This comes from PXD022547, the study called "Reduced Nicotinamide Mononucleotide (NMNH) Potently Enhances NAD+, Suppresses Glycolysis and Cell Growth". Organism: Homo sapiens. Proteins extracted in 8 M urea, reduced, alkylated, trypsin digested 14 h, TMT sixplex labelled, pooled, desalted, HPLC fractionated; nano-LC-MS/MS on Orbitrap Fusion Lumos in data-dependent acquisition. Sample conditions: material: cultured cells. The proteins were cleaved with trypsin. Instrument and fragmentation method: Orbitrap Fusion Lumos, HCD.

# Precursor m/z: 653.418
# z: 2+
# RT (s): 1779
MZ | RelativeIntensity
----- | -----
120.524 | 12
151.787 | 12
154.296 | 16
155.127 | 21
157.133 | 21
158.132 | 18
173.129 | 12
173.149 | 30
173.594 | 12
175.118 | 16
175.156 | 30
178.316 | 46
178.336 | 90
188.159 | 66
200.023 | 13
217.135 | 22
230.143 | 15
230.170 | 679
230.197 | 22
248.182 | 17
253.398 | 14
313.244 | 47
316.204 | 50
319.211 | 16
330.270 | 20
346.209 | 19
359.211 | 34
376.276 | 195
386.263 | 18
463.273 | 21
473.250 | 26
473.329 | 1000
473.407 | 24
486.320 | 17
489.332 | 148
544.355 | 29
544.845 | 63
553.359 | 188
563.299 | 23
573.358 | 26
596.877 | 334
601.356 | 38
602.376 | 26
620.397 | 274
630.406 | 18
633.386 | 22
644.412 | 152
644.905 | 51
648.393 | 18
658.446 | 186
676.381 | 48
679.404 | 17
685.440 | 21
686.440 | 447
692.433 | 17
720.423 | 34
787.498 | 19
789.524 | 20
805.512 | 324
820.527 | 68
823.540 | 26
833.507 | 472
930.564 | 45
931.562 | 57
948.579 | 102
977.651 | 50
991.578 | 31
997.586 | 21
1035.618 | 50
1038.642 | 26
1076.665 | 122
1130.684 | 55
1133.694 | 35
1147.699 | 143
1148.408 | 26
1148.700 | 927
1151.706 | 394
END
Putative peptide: LSQK[TMT6plex]FPK[TMT6plex] (secure)
Monoisotopic mass: 1304.8222 Da
Matched intensity: 60%
Order taken from the database: none
Annotated peaks: 173.129 is a2, 230.170 is cleaved tag, 376.276 is y1, 473.329 is y2, 486.320 is internal QK[TMT6plex], 489.332 is y4++, 544.845 is y5-NH3++, 553.359 is y5++, 573.358 is internal SQK[TMT6plex], 596.877 is y6++, 620.397 is y3, 644.412 is parent-H2O++, 644.905 is parent-NH3++, 658.446 is a4, 686.440 is b4, 720.423 is internal SQK[TMT6plex]F, 805.512 is a5, 833.507 is b5, 930.564 is b6, 977.651 is y4